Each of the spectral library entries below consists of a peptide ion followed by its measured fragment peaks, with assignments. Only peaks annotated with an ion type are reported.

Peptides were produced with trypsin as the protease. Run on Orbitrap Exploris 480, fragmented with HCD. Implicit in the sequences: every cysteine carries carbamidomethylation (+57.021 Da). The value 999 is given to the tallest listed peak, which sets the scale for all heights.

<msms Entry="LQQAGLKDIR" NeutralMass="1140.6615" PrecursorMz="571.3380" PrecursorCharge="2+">
<MZ>101.07 129.07 175.12 214.15 229.13 242.15 257.12 328.16 342.21 351.21 353.18 370.21 386.74 413.25 424.22 441.25 531.33 644.41 701.43 739.45 755.44 772.47</MZ>
<height>400 139 122 35 53 25 576 51 68 21 18 94 49 28 29 41 86 63 629 19 28 999</height>
<label>"Q immonium" "int AG" "y1" "a2" "int QQ-28" "b2" "int QQ" "int QQA" "a3" "y6^2" "b3-17" "b3" "y7^2" "a4" "b4-17" "b4" "y4" "y5" "y6" "b7" "y7-17" "y7"</label>
</msms>
Confidence: 0.85
Alternative assignments: QLQAGLKDIR, 0.15